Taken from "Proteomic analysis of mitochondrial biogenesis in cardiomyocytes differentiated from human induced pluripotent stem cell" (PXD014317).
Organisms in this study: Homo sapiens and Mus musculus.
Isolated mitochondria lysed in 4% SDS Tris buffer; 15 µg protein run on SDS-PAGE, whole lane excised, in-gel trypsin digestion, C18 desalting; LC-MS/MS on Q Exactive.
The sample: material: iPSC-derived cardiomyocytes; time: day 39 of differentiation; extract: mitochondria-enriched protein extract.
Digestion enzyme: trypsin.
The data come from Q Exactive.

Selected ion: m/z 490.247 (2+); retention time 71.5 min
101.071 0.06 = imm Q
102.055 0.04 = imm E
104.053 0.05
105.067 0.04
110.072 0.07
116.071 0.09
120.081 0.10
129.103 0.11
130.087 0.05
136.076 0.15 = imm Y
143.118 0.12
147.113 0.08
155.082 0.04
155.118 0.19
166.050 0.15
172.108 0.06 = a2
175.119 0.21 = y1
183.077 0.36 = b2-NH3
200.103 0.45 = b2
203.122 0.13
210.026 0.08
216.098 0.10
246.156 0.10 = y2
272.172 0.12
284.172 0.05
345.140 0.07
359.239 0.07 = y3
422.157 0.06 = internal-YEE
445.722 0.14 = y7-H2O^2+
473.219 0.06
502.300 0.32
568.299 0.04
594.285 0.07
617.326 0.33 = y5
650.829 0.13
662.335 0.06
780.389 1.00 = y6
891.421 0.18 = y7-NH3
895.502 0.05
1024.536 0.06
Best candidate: AQYEEIAR
Confidence: secure
Chemical formula: C42H66N12O15 | Calculated mass: 978.4771 Da | Bond coverage: 5 of 7 | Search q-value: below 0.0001 | Source protein: Keratin, type II cytoskeletal 73 (KRT73, Q86Y46) | Residues: 308-315 | Order taken from the database: A1-Q2